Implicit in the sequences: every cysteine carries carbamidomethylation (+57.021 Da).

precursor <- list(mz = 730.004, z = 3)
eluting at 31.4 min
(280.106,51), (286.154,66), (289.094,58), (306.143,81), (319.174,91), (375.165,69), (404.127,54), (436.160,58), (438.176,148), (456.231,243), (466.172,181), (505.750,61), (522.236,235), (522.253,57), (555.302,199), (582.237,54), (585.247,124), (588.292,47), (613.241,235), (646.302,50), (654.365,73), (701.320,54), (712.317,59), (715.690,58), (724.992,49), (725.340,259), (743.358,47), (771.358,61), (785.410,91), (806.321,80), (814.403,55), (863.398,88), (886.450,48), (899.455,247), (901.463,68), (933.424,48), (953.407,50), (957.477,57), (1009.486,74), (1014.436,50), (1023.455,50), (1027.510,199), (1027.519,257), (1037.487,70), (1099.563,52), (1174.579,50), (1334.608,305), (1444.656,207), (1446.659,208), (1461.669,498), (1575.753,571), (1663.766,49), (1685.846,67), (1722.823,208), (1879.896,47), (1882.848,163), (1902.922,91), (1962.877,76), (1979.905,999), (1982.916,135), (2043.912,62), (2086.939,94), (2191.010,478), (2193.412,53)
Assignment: [Glu->pyro-Glu]-EPPCFLQCFQGGMVVHSGR - 0.70
Fragment annotation:
* 319.17 = y3
* 456.23 = y4
* 555.30 = y5
* 654.37 = y6
* 785.41 = y7
* 899.46 = y9
* 1027.51 = y10
* 1174.58 = y11
* 1334.61 = y12
* 1575.75 = y14
* 1722.82 = y15
* 1882.85 = y16
* 1979.91 = y17
* 306.14 = b3
* 466.17 = b4
* 613.24 = b5
* 505.75 = y10-17^2+
* 1444.66 = y13-18
* 933.42 = y16-17^2+
* 1962.88 = y17-17
* 585.25 = a5
* 289.09 = int. QC
* 646.30 = int. PCFLQ
* 743.36 = int. PPCFLQ

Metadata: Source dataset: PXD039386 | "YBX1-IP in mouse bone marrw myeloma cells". The biological source of the sample is Mus musculus. Sample details: material: bone marrow myeloma cells; treatment: immunoprecipitation with anti-YBX1 antibody; extract: YBX1 immunoprecipitate, in-gel trypsin digest. The proteins underwent trypsin digestion. The peptide ions were fragmented by CID; the mass spectrometer was Q Exactive HF.